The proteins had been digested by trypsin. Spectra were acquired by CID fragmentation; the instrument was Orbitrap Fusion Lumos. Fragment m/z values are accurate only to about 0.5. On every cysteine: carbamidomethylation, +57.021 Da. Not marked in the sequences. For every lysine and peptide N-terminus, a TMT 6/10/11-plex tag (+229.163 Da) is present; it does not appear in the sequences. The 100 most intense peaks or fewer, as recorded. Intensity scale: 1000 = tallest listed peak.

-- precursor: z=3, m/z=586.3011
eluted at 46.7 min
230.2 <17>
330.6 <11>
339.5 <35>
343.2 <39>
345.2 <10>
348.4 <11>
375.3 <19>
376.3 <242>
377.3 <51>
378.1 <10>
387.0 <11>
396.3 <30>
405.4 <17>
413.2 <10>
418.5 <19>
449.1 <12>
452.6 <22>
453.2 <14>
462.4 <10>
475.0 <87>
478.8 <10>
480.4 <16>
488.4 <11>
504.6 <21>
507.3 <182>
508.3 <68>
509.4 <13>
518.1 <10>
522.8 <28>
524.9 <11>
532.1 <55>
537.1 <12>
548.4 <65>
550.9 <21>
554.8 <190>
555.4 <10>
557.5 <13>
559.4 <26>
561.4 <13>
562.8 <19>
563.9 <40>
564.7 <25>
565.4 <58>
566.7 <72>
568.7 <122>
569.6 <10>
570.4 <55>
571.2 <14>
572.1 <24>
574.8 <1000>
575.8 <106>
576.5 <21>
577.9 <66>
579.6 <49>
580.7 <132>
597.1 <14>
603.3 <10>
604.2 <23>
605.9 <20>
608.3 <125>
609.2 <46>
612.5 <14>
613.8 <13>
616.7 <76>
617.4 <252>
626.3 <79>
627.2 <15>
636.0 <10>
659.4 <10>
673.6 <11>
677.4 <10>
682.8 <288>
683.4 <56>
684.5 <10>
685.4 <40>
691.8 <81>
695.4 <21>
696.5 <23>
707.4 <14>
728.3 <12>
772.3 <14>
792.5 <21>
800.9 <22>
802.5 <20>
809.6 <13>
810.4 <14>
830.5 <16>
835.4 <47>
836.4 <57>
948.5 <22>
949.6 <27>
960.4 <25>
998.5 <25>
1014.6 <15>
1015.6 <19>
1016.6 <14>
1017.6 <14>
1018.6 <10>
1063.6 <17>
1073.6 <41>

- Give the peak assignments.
  574.8 -> b8 2+, 682.8 -> b10-H2O 2+ or b10-NH3 2+, 376.3 -> y1, 507.3 -> y2, 580.7 -> precursor-H2O 3+, 608.3 -> y3, 475.0 -> b6 2+, 691.8 -> b10 2+, 508.3 -> y2 isotope, 377.3 -> y1 isotope, 835.4 -> b5, 609.2 -> y3 isotope, 948.5 -> b6, 695.4 -> y4

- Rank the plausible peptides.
  1. EM(+15.99)EAELNSTMK [almost certain]

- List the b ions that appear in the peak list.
  b5, b6, b8 and b10.